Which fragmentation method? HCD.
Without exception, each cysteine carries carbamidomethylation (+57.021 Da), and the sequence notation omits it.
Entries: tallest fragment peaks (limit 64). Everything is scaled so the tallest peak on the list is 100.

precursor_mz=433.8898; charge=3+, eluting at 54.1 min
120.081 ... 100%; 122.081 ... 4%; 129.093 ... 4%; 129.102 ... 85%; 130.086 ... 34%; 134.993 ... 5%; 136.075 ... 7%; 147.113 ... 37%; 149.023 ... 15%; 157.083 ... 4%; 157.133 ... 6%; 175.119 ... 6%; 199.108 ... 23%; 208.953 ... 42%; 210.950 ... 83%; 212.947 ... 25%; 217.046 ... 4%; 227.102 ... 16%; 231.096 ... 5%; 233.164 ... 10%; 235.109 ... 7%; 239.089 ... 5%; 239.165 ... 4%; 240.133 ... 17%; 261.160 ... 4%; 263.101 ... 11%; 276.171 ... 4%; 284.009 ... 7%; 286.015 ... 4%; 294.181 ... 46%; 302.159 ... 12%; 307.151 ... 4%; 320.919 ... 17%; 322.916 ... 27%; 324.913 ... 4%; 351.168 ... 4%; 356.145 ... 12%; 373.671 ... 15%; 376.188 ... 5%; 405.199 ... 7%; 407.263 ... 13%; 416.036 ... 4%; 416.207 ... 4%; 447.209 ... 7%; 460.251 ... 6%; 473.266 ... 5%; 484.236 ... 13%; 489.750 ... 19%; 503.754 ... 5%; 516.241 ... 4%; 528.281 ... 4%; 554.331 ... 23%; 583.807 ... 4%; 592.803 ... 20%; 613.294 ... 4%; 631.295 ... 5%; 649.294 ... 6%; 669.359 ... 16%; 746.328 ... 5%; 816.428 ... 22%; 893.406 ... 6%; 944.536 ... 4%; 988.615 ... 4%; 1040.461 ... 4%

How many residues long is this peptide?
Its length is 10 residues.

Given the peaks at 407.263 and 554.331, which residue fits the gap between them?
The two peaks differ by 147.068; this matches phenylalanine (F), residue mass 147.068.

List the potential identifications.
- PEEKFDFLFK (99%)

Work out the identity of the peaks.
120.081 F immonium | 129.102 y1-H2O | 130.086 y1-NH3 | 147.113 y1 | 199.108 a2 | 227.102 b2 | 233.164 int FL-CO | 235.109 int FD-CO | 261.160 int FL | 263.101 int FD | 276.171 y2-H2O | 294.181 y2 | 307.151 b5-H2O 2+ | 356.145 b3 | 373.671 b6 2+ | 376.188 int DFL | 407.263 y3 | 447.209 b7 2+ | 484.236 b4 | 503.754 b8 2+ | 528.281 y8-H2O 2+ | 554.331 y4 | 592.803 y9-H2O 2+ | 613.294 b5-H2O | 669.359 y5 | 746.328 b6 | 816.428 y6 | 893.406 b7

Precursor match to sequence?
A theoretical m/z of 433.8922 puts the error at -5.5 ppm.

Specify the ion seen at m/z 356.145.
The identity of the m/z 356.145 peak is b3: the first 3 residues (PEE), charge 1+.

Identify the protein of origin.
Beta-taxilin (TXLNB, Q8N3L3), residues 158 to 167.